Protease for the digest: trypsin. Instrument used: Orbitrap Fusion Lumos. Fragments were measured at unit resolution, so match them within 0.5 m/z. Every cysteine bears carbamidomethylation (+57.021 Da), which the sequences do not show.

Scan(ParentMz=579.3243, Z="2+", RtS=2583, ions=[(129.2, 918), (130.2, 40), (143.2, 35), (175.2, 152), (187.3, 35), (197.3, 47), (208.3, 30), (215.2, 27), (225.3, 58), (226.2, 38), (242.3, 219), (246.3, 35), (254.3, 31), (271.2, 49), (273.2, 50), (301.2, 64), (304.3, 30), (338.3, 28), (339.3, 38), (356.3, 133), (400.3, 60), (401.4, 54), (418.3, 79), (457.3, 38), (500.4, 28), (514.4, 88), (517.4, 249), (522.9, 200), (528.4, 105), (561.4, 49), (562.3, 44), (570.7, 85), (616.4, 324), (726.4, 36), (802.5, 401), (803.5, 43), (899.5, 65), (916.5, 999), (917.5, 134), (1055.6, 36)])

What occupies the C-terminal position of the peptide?
Arginine, R.

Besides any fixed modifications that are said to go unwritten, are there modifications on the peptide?
Negative.

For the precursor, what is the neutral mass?
The calculation (m/z − 1.00728) × 2 returns 1156.634 Da.

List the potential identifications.
LKNWVVNER [almost certain]

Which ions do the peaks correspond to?
- y1, 175.2
- b2-NH3, 225.3
- b2, 242.3
- y2, 304.3
- b3-H2O, 338.3
- b3-NH3, 339.3
- b3, 356.3
- y3-H2O, 400.3
- y3, 418.3
- y4-NH3, 500.4
- y4, 517.4
- y8++, 522.9
- precursor-H2O++, 570.7
- y5, 616.4
- y6, 802.5
- y6 iso1, 803.5
- y7-NH3, 899.5
- y7, 916.5
- y7 iso1, 917.5